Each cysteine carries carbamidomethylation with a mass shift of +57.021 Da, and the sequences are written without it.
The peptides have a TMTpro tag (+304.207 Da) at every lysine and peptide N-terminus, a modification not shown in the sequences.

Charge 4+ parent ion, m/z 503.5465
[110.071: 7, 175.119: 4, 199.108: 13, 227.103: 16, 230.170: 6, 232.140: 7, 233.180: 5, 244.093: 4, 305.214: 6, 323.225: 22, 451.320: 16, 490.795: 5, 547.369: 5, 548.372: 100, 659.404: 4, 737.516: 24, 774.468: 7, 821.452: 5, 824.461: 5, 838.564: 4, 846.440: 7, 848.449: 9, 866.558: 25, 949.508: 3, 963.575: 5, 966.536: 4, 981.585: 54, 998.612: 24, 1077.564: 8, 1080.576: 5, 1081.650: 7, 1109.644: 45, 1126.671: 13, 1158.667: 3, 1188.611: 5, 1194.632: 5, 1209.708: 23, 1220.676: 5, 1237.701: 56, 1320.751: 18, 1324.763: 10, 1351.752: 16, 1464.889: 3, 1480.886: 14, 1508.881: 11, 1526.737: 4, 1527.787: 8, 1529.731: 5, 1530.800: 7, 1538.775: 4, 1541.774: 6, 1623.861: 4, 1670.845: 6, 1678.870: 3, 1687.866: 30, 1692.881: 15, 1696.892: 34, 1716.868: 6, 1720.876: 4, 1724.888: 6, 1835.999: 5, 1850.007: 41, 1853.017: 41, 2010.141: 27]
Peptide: KEDQQPEPK (0.99)
Mods: only the fixed ones | Elemental formula: C70[13C]21H150N16[15N]6O27 | Calculated mass: 2010.1567 Da | Error: +0.1 ppm | Bonds covered: 7 of 8 | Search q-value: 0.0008 | Measured neutral mass: 2010.157 Da | Order taken from the database: P6-E7
Fragment annotation: 451.320 y1 | 548.372 y2 | 774.468 y4 | 737.516 b1 | 866.558 b2 | 981.585 b3 | 1109.644 b4 | 1237.701 b5 | 659.404 y3-H2O | 963.575 b3-H2O | 1220.676 b5-NH3 | 838.564 a2 | 1081.650 a4 | 1209.708 a5 | 305.214 whole tag

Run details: This sample is of Rattus norvegicus origin. Recorded for this sample: material: hippocampus; time: aged (70 weeks old at start); tmt mix: ethanol gavage and water gavage rats; fraction: 23. The proteins underwent trypsin digestion. Instrument: Q Exactive HF.